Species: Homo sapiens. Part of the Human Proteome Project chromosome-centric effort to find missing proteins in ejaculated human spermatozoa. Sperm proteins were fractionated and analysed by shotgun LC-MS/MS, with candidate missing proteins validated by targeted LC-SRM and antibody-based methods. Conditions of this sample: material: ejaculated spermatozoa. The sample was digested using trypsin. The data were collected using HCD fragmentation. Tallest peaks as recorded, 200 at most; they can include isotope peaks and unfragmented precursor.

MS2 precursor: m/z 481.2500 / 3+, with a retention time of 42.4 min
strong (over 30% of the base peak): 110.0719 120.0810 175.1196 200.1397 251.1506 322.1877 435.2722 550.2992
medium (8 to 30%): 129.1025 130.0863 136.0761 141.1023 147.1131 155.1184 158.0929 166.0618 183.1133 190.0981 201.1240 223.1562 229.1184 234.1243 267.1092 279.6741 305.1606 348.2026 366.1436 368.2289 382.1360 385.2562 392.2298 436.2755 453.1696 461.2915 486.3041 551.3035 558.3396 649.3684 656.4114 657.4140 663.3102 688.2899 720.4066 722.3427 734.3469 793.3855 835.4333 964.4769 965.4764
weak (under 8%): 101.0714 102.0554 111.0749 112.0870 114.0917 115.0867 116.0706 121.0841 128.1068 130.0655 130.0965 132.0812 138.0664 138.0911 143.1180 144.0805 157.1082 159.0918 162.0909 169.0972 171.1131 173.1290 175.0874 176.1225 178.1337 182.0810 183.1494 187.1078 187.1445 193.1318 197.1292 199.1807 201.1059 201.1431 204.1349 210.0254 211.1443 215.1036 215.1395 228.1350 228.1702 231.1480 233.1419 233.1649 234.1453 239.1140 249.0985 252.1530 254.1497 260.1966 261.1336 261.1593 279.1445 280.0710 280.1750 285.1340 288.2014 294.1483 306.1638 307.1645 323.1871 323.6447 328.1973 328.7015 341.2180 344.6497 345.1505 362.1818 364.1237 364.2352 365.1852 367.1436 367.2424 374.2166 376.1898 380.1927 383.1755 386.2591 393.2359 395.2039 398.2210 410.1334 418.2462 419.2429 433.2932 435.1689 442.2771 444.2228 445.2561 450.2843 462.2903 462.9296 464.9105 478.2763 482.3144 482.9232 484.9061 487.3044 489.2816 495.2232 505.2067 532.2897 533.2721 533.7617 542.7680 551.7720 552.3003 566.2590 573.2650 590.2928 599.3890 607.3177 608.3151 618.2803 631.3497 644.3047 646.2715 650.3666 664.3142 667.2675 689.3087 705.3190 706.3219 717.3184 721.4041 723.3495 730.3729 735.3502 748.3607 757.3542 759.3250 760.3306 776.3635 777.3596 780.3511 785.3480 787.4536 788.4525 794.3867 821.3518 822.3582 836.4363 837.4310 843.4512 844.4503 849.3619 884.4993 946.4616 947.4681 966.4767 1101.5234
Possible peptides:
1. NLLHQ[Deamidated]DAVDLFR, probability 0.90
Modified residues: deamidation on Q5 | Precursor neutral mass: 1440.728 Da | Order not shown by the fragments: N1-L2
Interpreted peaks:
110.0719: H immonium
111.0749: H immonium iso1
112.0870: R-NH3 immonium
120.0810: F immonium
121.0841: F immonium iso1
143.1180: int AV-CO
157.1082: y1-H2O
158.0929: y1-NH3
171.1131: int AV
175.1196: y1
176.1225: y1 iso1
187.1078: int VD-CO
200.1397: a2
201.1240: int DL-CO
201.1431: a2 iso1
215.1036: int VD
223.1562: int LH-CO
228.1350: b2
229.1184: int DL
233.1649: int LF-CO
239.1140: int HQ[Deamidated]-CO
251.1506: int LH
252.1530: int LH iso1
261.1593: int LF
267.1092: int HQ[Deamidated]
305.1606: y2-NH3
306.1638: y2-NH3 iso1
307.1645: y2-NH3 iso2
322.1877: y2
341.2180: b3
364.2352: int LLH
376.1898: int DLF
380.1927: int LHQ[Deamidated]
382.1360: int HQ[Deamidated]D
418.2462: y3-NH3
435.2722: y3
436.2755: y3 iso1
450.2843: a4
478.2763: b4
495.2232: int LHQ[Deamidated]D
532.2897: y4-H2O
533.2721: y4-NH3
550.2992: y4
551.3035: y4 iso1
590.2928: b5-NH3
607.3177: b5
649.3684: y5
650.3666: y5 iso1
705.3190: b6-NH3
706.3219: b6-NH3 iso1
720.4066: y6
721.4041: y6 iso1
722.3427: b6
723.3495: b6 iso1
776.3635: b7-NH3
793.3855: b7
794.3867: b7 iso1
835.4333: y7
836.4363: y7 iso1
946.4616: y8-H2O
947.4681: y8-H2O iso1
964.4769: y8
965.4764: y8 iso1
966.4767: y8 iso2